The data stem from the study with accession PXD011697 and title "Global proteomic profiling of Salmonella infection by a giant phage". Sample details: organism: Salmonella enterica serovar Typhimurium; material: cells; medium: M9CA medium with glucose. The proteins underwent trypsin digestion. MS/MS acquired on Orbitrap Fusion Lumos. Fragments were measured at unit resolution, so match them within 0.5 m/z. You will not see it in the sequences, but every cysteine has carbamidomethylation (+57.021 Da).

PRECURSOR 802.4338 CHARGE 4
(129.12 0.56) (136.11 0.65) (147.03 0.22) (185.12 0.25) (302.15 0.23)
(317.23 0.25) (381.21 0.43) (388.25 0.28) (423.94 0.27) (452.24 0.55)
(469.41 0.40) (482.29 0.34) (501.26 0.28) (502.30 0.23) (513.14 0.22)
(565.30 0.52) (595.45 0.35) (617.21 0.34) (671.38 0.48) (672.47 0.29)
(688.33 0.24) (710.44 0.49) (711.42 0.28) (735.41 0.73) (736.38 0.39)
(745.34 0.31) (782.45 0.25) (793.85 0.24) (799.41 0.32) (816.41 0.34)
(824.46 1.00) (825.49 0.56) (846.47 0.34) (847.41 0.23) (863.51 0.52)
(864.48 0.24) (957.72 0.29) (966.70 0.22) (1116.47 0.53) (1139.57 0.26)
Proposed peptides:
#1 RVLLLDNLSDYIKPGM[Oxidation]SVEAIQGIIASM[Oxidation]K - 99%
PTMs: oxidation on M16 and oxidation on M28
Explained intensity: 73%
Bond coverage: 16 of 28
Neutral mass: 3205.706 Da
Residues the ladder does not order: R1-L3, Y11-S17, V18-A20, G23-I24, S27-M28
Matched peaks: 147.03 -> y1 | 381.21 -> y3 | 452.24 -> y4 | 565.30 -> y5 | 735.41 -> y7 | 863.51 -> y8 | 185.12 -> b3^2+ | 482.29 -> b4 | 595.45 -> b5 | 710.44 -> b6 | 824.46 -> b7 | 469.41 -> b8^2+ | 513.14 -> b9^2+ | 1139.57 -> b10 | 966.70 -> b17^2+ | 1116.47 -> b20^2+ | 782.45 -> b21^3+ | 846.47 -> y8-NH3 | 957.72 -> b17-H2O^2+ | 129.12 -> a1 or y1-H2O | 136.11 -> imm Y | 711.42 -> b6 13C | 736.38 -> y7 13C | 825.49 -> b7 13C | 847.41 -> y8-NH3 13C | 864.48 -> y8 13C